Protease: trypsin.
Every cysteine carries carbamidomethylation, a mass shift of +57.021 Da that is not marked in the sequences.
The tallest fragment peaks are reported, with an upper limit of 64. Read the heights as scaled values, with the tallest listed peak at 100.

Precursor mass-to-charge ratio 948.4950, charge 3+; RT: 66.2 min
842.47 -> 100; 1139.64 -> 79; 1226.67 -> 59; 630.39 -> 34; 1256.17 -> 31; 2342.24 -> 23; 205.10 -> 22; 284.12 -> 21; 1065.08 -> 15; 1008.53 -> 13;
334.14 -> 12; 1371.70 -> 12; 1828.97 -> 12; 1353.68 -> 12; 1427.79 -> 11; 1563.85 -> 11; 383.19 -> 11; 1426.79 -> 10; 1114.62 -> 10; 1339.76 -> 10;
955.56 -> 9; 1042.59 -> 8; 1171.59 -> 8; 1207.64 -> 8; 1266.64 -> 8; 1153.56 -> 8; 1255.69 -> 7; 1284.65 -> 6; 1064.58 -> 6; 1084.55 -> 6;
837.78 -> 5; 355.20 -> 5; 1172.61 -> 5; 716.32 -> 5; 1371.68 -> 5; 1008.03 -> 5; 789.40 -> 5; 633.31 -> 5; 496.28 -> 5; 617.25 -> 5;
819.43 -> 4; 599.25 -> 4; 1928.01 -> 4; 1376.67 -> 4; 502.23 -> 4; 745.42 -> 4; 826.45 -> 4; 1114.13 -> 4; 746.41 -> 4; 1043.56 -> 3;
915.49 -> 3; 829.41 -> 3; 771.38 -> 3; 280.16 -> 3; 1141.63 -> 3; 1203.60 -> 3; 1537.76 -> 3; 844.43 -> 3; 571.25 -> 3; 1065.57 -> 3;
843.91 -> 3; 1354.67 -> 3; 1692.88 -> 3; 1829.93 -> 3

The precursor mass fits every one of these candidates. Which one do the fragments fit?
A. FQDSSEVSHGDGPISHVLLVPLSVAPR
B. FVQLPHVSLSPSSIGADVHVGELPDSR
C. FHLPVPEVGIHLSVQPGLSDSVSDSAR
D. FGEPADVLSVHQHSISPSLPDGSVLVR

D, i.e. FGEPADVLSVHQHSISPSLPDGSVLVR. The counts of b and y ions that match are 1 for A, 1 for B, 4 for C and 22 for D.

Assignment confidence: 0.99
Ions assigned: 205.10: b2 | 284.12: internal-GEP | 334.14: b3 | 383.19: internal-PADV | 496.28: internal-PADVL | 502.23: b5 | 599.25: b6-H2O | 617.25: b6 | 630.39: y6 | 716.32: b7 | 745.42: y7 | 829.41: b8 | 842.47: y8 | 843.91: b16-H2O++ | 955.56: y9 | 1008.03: y19++ | 1042.59: y10 | 1064.58: y20++ | 1114.13: y21++ | 1139.64: y11 | 1226.67: y12 | 1339.76: y13 | 1426.79: y14 | 1427.79: y14 isotope | 1563.85: y15 | 1828.97: y17 | 1928.01: y18 | 2342.24: y22